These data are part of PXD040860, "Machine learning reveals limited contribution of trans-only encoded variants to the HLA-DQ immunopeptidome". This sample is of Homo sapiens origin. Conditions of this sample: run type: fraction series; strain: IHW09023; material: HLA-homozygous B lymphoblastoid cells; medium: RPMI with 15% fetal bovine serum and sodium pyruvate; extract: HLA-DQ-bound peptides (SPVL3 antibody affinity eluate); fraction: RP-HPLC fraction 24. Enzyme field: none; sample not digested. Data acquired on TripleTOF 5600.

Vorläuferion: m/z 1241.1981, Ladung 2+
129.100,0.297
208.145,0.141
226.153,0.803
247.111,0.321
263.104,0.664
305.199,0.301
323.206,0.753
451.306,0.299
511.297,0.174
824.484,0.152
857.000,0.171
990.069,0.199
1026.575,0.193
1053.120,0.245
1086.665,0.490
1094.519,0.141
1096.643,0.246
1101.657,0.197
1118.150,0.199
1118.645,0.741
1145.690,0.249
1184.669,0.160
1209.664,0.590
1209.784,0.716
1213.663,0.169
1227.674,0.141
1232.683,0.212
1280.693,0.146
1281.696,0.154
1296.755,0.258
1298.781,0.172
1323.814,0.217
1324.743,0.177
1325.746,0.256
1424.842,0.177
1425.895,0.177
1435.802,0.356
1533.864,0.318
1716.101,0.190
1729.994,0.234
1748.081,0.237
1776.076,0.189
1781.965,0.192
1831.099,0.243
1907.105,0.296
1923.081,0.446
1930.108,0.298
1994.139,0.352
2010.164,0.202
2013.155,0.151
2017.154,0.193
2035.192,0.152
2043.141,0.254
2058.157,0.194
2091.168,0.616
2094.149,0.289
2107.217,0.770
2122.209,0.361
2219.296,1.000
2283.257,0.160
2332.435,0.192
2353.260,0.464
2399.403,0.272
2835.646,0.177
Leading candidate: KPPKPVSKMRMATPLLM[Oxidation]QALPM (tentative); else KPPKPVSKMRM[Oxidation]ATPLLMQALPM (doubtful); else KPPKPVSKM[Oxidation]RMATPLLMQALPM (doubtful)
The fragments leave the site open.
Peaks accounted for (top candidate): 208.15 [b2-18]; 226.15 [b2]; 247.11 [y2]; 305.20 [b3-18]; 323.21 [b3]; 451.31 [b4]; 1118.15 [b20^2+]; 1232.68 [p-17^2+]; 1280.69 [b11]; 1281.70 [b11 isotope]; 1435.80 [b13-17]; 1776.08 [b16]; 1923.08 [b17]; 2058.16 [b19-64]; 2122.21 [b19]; 2353.26 [y21]